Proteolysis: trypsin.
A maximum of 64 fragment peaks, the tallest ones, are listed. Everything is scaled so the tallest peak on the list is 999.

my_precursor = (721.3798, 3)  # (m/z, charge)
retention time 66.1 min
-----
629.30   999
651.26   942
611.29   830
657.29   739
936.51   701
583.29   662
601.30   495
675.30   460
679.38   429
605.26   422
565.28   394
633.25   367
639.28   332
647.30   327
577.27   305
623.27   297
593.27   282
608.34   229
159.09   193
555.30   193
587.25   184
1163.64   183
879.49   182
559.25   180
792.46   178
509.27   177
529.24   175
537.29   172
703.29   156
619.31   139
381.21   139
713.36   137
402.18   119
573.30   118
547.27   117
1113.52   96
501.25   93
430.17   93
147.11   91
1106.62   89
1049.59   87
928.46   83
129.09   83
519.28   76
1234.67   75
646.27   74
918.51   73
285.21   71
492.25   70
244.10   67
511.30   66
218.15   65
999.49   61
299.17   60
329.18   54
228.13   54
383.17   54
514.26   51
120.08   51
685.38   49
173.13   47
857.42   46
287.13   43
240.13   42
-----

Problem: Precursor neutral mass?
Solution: That works out to 2161.118 Da: (m/z − 1.00728) × 3.

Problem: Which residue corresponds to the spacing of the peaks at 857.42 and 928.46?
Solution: The spacing of 71.04 matches alanine (A), whose residue mass is 71.04.

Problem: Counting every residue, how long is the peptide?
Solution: Number of residues: 23.

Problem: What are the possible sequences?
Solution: AGDWVAISGAAGGLGSLAVQYAK
Estimated confidence: 99%

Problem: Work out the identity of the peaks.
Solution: 159.09 imm(W), 218.15 y2, 244.10 b3, 287.13 int. SGAA, 381.21 y3, 402.18 a4, 430.17 b4, 492.25 y4-17, 509.27 y4, 529.24 b5, 608.34 y5, 679.38 y6, 713.36 b7, 792.46 y7, 857.42 b9, 879.49 y8, 918.51 y9-18, 928.46 b10, 936.51 y9, 999.49 b11, 1049.59 y10, 1106.62 y11, 1113.52 b13, 1163.64 y12, 1234.67 y13

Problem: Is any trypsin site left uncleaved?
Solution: No.

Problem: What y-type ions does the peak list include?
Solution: y2, y3, y4, y5, y6, y7, y8, y9, y10, y11, y12 and y13.

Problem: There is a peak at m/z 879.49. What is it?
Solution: m/z 879.49 corresponds to y8, i.e. the last 8 residues (SLAVQYAK), charge 1+.

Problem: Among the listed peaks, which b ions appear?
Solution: b3, b4, b5, b7, b9, b10, b11 and b13.